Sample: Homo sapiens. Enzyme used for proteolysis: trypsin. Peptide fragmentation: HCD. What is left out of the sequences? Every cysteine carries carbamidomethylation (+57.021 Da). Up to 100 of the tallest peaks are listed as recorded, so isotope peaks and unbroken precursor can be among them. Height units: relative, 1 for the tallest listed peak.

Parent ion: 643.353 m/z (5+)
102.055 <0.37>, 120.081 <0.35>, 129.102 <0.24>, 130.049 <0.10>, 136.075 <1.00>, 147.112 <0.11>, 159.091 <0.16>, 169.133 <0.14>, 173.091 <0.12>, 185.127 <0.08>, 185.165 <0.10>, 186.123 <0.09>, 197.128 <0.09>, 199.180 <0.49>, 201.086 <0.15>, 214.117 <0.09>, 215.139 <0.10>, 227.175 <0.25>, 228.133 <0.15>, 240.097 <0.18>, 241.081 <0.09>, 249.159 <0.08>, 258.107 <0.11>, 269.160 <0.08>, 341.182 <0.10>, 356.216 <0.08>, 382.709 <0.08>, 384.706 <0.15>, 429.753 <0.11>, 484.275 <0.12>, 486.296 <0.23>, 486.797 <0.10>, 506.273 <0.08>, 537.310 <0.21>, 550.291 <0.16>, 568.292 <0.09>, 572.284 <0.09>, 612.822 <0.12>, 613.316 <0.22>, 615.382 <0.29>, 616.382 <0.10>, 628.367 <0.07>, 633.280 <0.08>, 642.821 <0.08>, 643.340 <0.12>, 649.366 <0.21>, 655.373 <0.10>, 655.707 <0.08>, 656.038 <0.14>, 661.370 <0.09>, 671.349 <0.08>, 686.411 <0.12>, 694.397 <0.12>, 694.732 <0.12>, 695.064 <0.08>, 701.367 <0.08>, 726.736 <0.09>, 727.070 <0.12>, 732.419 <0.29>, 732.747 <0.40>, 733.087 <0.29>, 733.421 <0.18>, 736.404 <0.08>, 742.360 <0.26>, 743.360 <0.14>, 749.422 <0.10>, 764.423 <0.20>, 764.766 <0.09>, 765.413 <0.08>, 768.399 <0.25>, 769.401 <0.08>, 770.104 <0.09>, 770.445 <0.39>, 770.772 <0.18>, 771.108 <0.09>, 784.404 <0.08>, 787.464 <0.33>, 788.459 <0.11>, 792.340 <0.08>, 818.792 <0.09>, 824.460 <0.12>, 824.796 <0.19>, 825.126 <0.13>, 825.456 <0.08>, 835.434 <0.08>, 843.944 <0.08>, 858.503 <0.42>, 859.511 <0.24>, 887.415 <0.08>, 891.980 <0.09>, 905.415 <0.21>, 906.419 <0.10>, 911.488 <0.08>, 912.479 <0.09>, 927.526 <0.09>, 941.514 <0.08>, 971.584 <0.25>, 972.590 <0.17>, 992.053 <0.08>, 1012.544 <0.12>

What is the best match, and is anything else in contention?
1. LIEQEEYLNVQVKELEANVLATAPDKKK (prob. 0.99)

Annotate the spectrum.
147.112 = y1 | 615.382 = y5 | 686.411 = y6 | 787.464 = y7 | 858.503 = y8 | 429.753 = y8++ | 971.584 = y9 | 486.296 = y9++ | 628.367 = y12++ | 749.422 = y14++ | 927.526 = y17++ | 661.370 = y18+++ | 694.397 = y19+++ | 732.419 = y20+++ | 770.104 = y21+++ | 824.460 = y22+++ | 227.175 = b2 | 356.216 = b3 | 484.275 = b4 | 613.316 = b5 | 742.360 = b6 | 905.415 = b7 | 129.102 = y1-H2O | 770.445 = y7-NH3 | 887.415 = b7-H2O | 199.180 = a2 | 173.091 = internal AT | 185.127 = internal LA | 186.123 = internal NV-CO | 201.086 = internal EA | 214.117 = internal NV | 228.133 = internal LN | 240.097 = internal EQ-H2O | 258.107 = internal EQ | 341.182 = internal PDK | 102.055 = imm E | 136.075 = imm Y | 486.797 = y9++ M+1 | 616.382 = y5 M+1 | 694.732 = y19+++ M+1 | 695.064 = y19+++ M+2 | 732.747 = y20+++ M+1 | 733.087 = y20+++ M+2 | 733.421 = y20+++ M+3 | 743.360 = b6 M+1 | 824.796 = y22+++ M+1 | 825.126 = y22+++ M+2 | 825.456 = y22+++ M+3 | 859.511 = y8 M+1 | 906.419 = b7 M+1 | 972.590 = y9 M+1

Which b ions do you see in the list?
b2, b3, b4, b5, b6 and b7.

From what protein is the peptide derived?
Structural maintenance of chromosomes protein 4 (SMC4, Q9NTJ3), residues 828 to 855.

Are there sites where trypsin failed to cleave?
3, namely after K13, K26 and K27.

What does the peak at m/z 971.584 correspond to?
m/z 971.584 is y9: the last 9 residues (LATAPDKKK), charge 1+.